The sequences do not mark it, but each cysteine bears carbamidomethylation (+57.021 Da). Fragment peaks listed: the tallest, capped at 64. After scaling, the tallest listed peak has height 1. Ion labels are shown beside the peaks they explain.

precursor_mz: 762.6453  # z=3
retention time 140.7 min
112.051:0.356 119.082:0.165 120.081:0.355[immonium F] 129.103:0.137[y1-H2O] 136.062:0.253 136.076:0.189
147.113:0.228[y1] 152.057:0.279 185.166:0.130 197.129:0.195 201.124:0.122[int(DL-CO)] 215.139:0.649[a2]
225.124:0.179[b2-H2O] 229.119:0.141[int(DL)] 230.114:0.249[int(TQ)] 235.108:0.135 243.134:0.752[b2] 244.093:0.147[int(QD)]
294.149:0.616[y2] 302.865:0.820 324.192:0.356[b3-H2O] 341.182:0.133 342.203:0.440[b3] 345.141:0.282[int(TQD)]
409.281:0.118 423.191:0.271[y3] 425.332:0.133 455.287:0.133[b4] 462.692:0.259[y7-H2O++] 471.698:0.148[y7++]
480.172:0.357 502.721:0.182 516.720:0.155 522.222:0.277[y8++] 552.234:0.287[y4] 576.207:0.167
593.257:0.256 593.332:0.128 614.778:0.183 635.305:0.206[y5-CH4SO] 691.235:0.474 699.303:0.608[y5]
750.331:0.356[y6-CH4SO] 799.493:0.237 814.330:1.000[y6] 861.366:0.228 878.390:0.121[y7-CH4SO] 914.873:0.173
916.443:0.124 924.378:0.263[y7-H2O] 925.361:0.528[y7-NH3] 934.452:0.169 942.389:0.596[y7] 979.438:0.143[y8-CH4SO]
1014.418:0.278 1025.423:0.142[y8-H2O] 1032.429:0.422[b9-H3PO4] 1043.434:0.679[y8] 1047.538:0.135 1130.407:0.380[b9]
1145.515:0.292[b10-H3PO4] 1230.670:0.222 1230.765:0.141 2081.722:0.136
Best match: ELVLS[Phospho]S[Phospho]PEDLTQDFEEM[Oxidation]K
ID confidence: 99%
Modifications: phosphorylation on S5, phosphorylation on S6 and oxidation on M17
Precursor error: +1.8 ppm
Bonds covered: 12 of 17
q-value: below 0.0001
From protein: Microtubule-associated protein 1A (MAP1A, P78559)
Protein positions: 522-539
Taxon: Homo sapiens
Measured neutral mass: 2284.914 Da

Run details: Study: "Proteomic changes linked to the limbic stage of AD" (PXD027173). The sample was obtained from Homo sapiens. Recorded for this sample: material: brain tissue, entorhinal cortex; clinical group: Alzheimer's disease (Braak stage III-IV); extract: Fe(III)-IMAC phosphopeptide enrichment. Enzyme: trypsin. Fragmentation: HCD; instrument: Q Exactive HF.